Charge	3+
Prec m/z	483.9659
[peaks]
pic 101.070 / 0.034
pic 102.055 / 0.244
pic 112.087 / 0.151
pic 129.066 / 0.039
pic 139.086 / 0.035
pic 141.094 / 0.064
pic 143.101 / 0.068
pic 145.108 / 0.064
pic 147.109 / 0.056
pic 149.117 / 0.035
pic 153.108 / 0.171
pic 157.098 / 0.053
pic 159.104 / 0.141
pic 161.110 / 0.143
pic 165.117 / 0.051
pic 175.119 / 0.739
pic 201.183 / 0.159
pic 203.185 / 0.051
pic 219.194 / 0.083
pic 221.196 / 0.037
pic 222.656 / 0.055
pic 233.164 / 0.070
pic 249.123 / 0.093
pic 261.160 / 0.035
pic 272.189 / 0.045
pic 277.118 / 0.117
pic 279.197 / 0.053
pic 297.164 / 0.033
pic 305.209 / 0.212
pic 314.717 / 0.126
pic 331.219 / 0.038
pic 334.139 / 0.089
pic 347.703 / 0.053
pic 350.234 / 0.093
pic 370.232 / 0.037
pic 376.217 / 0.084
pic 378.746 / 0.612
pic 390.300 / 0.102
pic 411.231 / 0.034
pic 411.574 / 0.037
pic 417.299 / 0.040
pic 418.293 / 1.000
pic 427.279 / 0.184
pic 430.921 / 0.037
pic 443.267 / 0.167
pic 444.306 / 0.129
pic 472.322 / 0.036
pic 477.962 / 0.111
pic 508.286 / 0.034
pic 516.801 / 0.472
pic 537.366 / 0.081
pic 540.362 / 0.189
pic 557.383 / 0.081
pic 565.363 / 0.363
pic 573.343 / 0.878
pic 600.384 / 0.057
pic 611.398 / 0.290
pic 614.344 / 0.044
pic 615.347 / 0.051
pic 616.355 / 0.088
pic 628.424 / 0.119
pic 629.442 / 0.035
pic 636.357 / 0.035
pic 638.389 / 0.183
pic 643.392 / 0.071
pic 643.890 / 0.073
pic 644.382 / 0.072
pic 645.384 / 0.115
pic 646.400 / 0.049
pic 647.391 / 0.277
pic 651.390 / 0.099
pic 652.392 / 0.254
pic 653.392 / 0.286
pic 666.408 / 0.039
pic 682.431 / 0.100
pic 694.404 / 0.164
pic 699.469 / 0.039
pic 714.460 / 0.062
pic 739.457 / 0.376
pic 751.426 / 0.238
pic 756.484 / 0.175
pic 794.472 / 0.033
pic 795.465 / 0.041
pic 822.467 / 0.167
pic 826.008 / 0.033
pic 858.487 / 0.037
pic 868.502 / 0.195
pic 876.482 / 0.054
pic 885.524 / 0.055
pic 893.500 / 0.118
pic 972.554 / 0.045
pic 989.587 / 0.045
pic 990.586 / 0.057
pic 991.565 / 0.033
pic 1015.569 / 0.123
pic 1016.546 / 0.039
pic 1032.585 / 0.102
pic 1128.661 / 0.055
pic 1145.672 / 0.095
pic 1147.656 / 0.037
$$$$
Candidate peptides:
#1 [iTRAQ8plex]-IFEGAALLRR (prob. 0.99)
Modifications: an iTRAQ 8-plex tag on the N-terminus
Formula: C59[13C]7H112N19[15N]O16
Calculated monoisotopic mass: 1448.8770 Da
Intensity explained: 61%
Protein: Small ribosomal subunit protein uS4 N-terminal domain-containing protein (PTTT1_LOCUS29513, A0A8J9X856)
Protein positions: 62-71
Species: Phaeodactylum tricornutum
Order not shown by the fragments: none
Assignments: 418.293 b(1), 175.119 y(1), 378.746 y(7)++, 516.801 y(9)++, 739.457 y(7)-NH3, 565.363 b(2), 611.398 y(5)-NH3, 102.055 immonium E, 751.426 b(4), 868.502 y(8)-NH3, 540.362 y(4)-NH3, 427.279 y(3)-NH3, 638.389 b(9)++, 756.484 y(7), 822.467 b(5), 443.267 y(8)++, 694.404 b(3), 112.087 immonium R-NH3, 444.306 y(3), 314.717 y(5)++, 1015.569 y(9)-NH3, 628.424 y(5), 893.500 b(6), 277.118 int FE, 477.962 prec-H2O+++, 390.300 a(1), 1032.585 y(9), 682.431 y(6)-NH3, 350.234 y(6)++, 249.123 int FE-CO, 334.139 int FEG, 537.366 a(2), 557.383 y(4), 222.656 y(3)++, 885.524 y(8), 279.197 y(4)++, 666.408 a(3), 129.066 int GA, 699.469 y(6), 331.219 y(2), 370.232 y(7)-NH3++, 101.070 int GA-CO, 508.286 y(9)-NH3++, 794.472 a(5)

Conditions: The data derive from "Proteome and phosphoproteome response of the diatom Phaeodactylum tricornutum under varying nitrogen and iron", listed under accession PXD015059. The sample was taken from Phaeodactylum tricornutum. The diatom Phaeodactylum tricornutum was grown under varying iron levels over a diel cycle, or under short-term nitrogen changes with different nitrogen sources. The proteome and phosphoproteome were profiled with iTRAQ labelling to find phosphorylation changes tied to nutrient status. Conditions of this sample: material: cells. The protease used was trypsin. MS used: LTQ Orbitrap Velos.